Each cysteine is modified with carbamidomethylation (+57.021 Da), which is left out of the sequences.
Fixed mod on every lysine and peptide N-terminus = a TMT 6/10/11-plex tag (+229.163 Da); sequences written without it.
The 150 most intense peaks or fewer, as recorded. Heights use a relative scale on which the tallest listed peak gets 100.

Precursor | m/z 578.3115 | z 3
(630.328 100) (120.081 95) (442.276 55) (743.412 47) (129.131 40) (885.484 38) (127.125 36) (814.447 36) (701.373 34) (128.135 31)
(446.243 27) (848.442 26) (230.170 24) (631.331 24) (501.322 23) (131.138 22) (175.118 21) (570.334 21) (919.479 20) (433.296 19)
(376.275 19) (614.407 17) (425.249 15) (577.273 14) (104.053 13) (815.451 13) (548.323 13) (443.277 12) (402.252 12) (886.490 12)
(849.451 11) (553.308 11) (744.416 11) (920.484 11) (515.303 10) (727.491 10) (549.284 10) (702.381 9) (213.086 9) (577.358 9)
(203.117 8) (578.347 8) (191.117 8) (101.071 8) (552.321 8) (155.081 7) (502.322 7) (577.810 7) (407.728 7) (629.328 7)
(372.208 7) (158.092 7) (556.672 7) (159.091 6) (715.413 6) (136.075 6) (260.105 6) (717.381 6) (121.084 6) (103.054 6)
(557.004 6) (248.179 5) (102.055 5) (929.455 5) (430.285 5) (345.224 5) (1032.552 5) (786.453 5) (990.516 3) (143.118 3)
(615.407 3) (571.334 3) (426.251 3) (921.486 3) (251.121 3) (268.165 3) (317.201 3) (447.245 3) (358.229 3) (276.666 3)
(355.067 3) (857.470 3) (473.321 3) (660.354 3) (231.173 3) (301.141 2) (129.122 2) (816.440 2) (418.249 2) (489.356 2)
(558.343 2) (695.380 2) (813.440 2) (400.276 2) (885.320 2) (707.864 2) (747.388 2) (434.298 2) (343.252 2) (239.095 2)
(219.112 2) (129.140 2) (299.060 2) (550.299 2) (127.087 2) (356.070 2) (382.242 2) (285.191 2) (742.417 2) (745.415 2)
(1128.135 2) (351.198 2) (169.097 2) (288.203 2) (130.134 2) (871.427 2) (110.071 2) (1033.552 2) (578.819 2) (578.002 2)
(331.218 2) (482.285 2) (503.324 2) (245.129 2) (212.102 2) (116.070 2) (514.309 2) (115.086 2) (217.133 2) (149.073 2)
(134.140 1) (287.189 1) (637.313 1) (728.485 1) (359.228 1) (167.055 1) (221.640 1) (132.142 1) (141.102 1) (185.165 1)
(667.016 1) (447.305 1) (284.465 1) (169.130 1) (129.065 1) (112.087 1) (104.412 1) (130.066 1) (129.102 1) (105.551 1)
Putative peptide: GIDDLAAFMQPGLR
Certainty: high
Mods: only the fixed ones; Precursor error: -3.1 ppm; Explained intensity: 68%; Bond coverage: 13 of 13; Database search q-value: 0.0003; Observed mass: 1731.913 Da; Residues whose order the peaks leave open: none
Peak annotations: 101.071 immonium Q, 104.053 immonium M, 112.087 immonium R-17, 120.081 immonium F, 121.084 immonium F 13C, 127.087 internal PG-28, 127.125 reporter, 128.135 reporter, 129.131 reporter, 129.140 reporter, 130.134 reporter, 131.138 reporter, 132.142 reporter 13C, 155.081 internal PG, 158.092 y1-17, 175.118 y1, 191.117 internal AF-28, 219.112 internal AF, 221.640 y4^2, 230.170 whole tag, 231.173 whole tag 13C, 260.105 internal MQ, 268.165 internal PGL, 287.189 b1, 288.203 y2, 345.224 y3, 400.276 b2, 425.249 y4-17, 426.251 y4-17 13C, 442.276 y4, 443.277 y4 13C, 515.303 b3, 553.308 y5-17, 570.334 y5, 571.334 y5 13C, 630.328 b4, 631.331 b4 13C, 701.373 y6, 702.381 y6 13C, 715.413 a5, 743.412 b5, 744.416 b5 13C, 745.415 b5 13C2, 786.453 a6, 814.447 b6, 815.451 b6 13C, 848.442 y7, 849.451 y7 13C, 885.484 b7, 886.490 b7 13C, 919.479 y8, 920.484 y8 13C, 921.486 y8 13C2, 990.516 y9, 1032.552 b8, 1033.552 b8 13C

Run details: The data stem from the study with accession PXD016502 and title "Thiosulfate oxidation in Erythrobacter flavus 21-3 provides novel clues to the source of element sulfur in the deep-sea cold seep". The sample material stems from Qipengyuania flava. Cells lysed in 8 M urea with sonication, reduced, alkylated and digested with trypsin; TMT labelled; high-pH reversed-phase fractionation into 18 fractions; nanoLC-MS/MS on a Q Exactive Plus with an EASY-nLC 1000. Sample conditions: strain: 21-3; genome: CP032228; material: cells; genotype: wild type; medium: 2216E marine broth in artificial seawater. Protein cleavage by trypsin. Tandem mass spectra were obtained on Q Exactive Plus by means of HCD fragmentation.